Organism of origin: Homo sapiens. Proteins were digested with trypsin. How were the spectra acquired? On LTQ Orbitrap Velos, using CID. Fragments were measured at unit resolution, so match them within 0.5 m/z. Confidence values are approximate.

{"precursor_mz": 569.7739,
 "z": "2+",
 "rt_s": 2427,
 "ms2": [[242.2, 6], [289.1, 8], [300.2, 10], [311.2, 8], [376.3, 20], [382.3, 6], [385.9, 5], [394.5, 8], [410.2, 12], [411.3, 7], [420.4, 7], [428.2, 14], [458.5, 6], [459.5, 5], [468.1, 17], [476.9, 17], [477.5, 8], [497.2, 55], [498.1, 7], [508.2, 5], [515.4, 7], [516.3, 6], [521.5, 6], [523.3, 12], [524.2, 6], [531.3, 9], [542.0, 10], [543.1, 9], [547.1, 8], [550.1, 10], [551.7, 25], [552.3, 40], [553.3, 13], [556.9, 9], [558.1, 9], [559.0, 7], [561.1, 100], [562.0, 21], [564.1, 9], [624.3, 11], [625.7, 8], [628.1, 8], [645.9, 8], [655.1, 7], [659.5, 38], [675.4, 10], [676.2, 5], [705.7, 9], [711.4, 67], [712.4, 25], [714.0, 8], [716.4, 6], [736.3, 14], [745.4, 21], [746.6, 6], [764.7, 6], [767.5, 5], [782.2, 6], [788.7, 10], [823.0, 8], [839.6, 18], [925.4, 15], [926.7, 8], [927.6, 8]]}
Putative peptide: ADLQSTFSGGR
Certainty: 0.99
PTMs: none
Mass error: -7.2 ppm
Matched intensity: 47%
Cleavages seen: 7 of 10
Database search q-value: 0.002
Source protein: Protein MCM10 homolog (MCM10, Q7L590)
Species: Homo sapiens
Precursor neutral mass: 1137.533 Da
Order taken from the database: A1-D2, G9-R11
Peak annotations:
mz,ion
289.1,y3
300.2,b3
376.3,y4
410.2,b4-H2O
420.4,y8²⁺
428.2,b4
476.9,y9²⁺
497.2,b5-H2O
498.1,b5-H2O M+1
515.4,b5
523.3,y5
561.1,prec-H2O²⁺
624.3,y6
711.4,y7
712.4,y7 M+1
745.4,b7-H2O
746.6,b7-H2O M+1
839.6,y8